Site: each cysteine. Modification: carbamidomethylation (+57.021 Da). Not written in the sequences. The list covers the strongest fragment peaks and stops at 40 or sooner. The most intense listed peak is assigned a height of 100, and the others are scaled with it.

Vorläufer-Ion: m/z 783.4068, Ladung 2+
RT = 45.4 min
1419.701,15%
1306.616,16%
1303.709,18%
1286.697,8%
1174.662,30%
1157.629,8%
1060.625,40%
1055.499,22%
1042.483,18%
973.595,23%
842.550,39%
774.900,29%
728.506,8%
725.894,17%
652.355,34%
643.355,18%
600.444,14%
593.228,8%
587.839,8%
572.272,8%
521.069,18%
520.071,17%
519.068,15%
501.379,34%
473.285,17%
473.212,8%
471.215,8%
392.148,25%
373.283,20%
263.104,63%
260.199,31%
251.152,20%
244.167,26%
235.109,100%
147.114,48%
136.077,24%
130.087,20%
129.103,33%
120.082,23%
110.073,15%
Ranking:
1. DFENSMNQVKLLK, probability 0.99
PTMs: none
Molecular formula: C68H112N18O22S
Calculated monoisotopic mass: 1564.7919 Da
Precursor mass error: +4.5 ppm
Matched intensity: 76%
Organism: Homo sapiens
Observed mass: 1564.799 Da
Fragment matches:
120.08 → immonium F
129.10 → y1-H2O+
130.09 → y1-NH3+
147.11 → y1+
235.11 → a2+
260.20 → y2+
263.10 → b2+
373.28 → y3+
392.15 → b3+
501.38 → y4+
587.84 → y10++
593.23 → b5+
600.44 → y5+
643.36 → y11-H2O++
652.36 → y11++
725.89 → y12++
728.51 → y6+
774.90 → p-NH3++
842.55 → y7+
973.60 → y8+
1060.63 → y9+
1174.66 → y10+
1303.71 → y11+
1306.62 → b11+
1419.70 → b12+

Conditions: Sample: Homo sapiens. Digestion of the proteins employed trypsin. Fragmentation type: HCD.